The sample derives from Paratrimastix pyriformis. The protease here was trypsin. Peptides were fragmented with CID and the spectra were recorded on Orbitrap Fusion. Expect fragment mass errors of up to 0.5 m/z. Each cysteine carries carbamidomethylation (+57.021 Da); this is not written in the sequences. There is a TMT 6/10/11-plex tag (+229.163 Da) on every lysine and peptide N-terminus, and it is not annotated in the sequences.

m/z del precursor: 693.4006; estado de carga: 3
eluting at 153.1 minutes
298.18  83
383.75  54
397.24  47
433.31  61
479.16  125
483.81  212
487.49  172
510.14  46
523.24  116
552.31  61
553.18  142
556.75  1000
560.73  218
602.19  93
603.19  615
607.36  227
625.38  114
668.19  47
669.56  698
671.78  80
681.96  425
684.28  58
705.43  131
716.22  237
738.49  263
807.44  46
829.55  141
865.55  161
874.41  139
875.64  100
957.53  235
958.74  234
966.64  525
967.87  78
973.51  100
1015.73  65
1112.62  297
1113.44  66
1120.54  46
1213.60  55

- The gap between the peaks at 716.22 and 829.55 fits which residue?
  The two peaks differ by 113.33; this matches leucine or isoleucine (L/I), residue mass 113.08.

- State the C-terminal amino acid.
  It is arginine (R).

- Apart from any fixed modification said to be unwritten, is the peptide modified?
  No reportable modification.

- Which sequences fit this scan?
  VLAGVPVTPWIIPDSER [confident, 99%]

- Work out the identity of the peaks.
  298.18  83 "?"
383.75  54 "b6++"
397.24  47 "?"
433.31  61 "b7++"
479.16  125 "?"
483.81  212 "b8++"
487.49  172 "?"
510.14  46 "?"
523.24  116 "?"
552.31  61 "b4-H2O"
553.18  142 "?"
556.75  1000 "y9++"
560.73  218 "?"
602.19  93 "?"
603.19  615 "y5"
607.36  227 "y10++"
625.38  114 "b10++"
668.19  47 "?"
669.56  698 "b5"
671.78  80 "?"
681.96  425 "b11++"
684.28  58 "?"
705.43  131 "y12++"
716.22  237 "y6"
738.49  263 "b12++ or a6"
807.44  46 "?"
829.55  141 "y7"
865.55  161 "b7"
874.41  139 "?"
875.64  100 "?"
957.53  235 "?"
958.74  234 "?"
966.64  525 "b8"
967.87  78 "?"
973.51  100 "?"
1015.73  65 "y8"
1112.62  297 "y9"
1113.44  66 "y9 isotope"
1120.54  46 "?"
1213.60  55 "y10"